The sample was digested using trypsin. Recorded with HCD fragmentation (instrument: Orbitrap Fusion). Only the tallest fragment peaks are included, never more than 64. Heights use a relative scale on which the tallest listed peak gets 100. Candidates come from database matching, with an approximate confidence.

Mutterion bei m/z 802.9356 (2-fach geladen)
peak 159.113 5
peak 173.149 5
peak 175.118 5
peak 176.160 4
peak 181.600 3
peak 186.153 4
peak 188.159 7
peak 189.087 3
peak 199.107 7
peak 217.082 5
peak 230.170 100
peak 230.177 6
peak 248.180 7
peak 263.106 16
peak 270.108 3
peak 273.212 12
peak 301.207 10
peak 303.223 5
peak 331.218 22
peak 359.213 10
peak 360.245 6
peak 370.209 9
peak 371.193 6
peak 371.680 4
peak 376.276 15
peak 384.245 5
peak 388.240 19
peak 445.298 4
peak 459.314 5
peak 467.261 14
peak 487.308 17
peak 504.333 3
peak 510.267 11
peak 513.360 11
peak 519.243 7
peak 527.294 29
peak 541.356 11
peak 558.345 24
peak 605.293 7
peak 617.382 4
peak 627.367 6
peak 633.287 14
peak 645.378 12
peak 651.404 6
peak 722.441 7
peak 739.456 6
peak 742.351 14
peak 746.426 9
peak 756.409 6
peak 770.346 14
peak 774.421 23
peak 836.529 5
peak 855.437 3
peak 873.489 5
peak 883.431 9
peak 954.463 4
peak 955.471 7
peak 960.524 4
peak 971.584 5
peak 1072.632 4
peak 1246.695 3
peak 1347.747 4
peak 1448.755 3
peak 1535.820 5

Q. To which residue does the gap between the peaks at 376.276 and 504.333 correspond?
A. The difference is 128.057, which corresponds to glutamine (Q), residue mass 128.059.

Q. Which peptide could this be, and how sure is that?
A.
* [TMT6plex]-EC[Carbamidomethyl]NHLAFQK[TMT6plex] | very strong

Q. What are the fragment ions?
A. 376.276 (y1); 504.333 (y2); 651.404 (y3); 722.441 (y4); 359.213 (b1); 519.243 (b2); 633.287 (b3); 770.346 (b4); 883.431 (b5); 954.463 (b6); 487.308 (y2-NH3); 331.218 (a1); 605.293 (a3); 742.351 (a4); 855.437 (a5); 230.170 (cleaved tag)
Likely interfering peptide: [TMT6plex]-ASVASEVSTTSSTSK[TMT6plex]PPTGR (3+), giving 175.118 (y1); 388.240 (b2); 527.294 (y5); 558.345 (b4); 645.378 (b5); 774.421 (b6); 873.489 (b7); 960.524 (b8); 971.584 (y7); 1072.632 (y8); 1246.695 (y10); 1347.747 (y11); 1535.820 (y13)